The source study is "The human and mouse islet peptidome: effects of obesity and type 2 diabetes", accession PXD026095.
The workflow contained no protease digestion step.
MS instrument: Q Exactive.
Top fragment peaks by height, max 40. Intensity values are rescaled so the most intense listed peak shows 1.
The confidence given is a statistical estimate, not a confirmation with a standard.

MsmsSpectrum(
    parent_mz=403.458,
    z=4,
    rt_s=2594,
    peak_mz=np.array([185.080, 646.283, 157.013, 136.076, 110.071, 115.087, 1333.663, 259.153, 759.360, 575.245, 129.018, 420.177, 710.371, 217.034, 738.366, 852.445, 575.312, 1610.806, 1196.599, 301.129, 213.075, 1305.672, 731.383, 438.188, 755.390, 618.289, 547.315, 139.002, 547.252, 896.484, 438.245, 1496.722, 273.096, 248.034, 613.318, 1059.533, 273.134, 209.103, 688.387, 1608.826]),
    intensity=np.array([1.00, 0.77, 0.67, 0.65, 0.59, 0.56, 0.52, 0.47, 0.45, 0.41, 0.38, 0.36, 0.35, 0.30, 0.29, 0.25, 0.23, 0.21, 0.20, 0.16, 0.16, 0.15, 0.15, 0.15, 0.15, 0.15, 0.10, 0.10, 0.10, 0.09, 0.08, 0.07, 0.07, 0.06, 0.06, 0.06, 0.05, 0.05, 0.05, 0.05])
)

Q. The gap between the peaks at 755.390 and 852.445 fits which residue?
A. For a gap of 97.055, the match is proline (P), with residue mass 97.053.

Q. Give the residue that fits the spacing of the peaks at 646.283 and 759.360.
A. The step is 113.077; leucine or isoleucine (L/I) has residue mass 113.084 and matches it.

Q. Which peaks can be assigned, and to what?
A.
y1 +P-(-0.98)	115.087
y6	755.390
y7 +P	852.445
b2 +HY	301.129
b3 +H	438.188
b4 +H	575.245
b5 +A	646.283
b6 +L	759.360
b10	1196.599
b11 +H	1333.663
b12 +Y	1496.722
y6-NH3	738.366
b3-H2O	420.177
a2	273.134
a4	547.252
a5	618.289
a11	1305.672
parent	1610.806
int HA	209.103
int PPSR	438.245
imm(H)	110.071
imm(Y)	136.076

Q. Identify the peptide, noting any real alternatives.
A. HYHHALPPSRHYP-(-0.98)
Probability: 0.99
Other contenders: n/a

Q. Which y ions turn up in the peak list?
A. y1, y6 and y7.

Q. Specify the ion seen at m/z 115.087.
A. For m/z 115.087, the assignment is y1: the last residue (P), charge 1+.